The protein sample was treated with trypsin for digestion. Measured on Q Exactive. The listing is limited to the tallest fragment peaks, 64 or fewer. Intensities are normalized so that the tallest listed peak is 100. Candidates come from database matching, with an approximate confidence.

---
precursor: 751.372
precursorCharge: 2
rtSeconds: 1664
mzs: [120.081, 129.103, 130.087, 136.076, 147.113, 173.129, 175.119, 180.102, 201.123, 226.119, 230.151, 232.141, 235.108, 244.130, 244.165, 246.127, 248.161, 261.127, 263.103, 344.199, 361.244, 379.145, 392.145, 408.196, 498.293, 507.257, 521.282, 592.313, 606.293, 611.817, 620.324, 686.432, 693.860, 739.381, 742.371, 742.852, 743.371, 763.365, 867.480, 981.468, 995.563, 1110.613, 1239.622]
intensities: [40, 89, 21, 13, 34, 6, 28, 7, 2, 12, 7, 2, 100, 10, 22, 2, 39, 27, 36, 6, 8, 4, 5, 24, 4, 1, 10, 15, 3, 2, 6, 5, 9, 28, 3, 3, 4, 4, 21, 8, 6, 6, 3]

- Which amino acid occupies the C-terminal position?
  The residue is lysine (K).

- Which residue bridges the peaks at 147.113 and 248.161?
  Here the gap is 101.048, a match for threonine (T) with its residue mass of 101.048.

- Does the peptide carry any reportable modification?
  Yes, the peptide has carbamidomethylation on C9.

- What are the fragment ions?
  147.113 [y_1], 248.161 [y_2], 361.244 [y_3], 521.282 [y_4], 592.313 [y_5], 739.381 [y_6], 867.480 [y_7], 995.563 [y_8], 498.293 [y_8^2], 620.324 [y_10^2], 693.860 [y_11^2], 263.103 [b_2], 392.145 [b_3], 763.365 [b_6], 981.468 [b_8], 129.103 [y_1-H2O], 130.087 [y_1-NH3], 230.151 [y_2-H2O], 611.817 [y_10-NH3^2], 235.108 [a_2], 742.371 [parent-H2O^2], 742.852 [parent-NH3^2], 244.130 [int DK], 379.145 [int FAC[+57.0215]], 120.081 [imm. F]

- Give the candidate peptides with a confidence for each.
  DFEDKKFAC[+57.0215]LTK - confident, 99%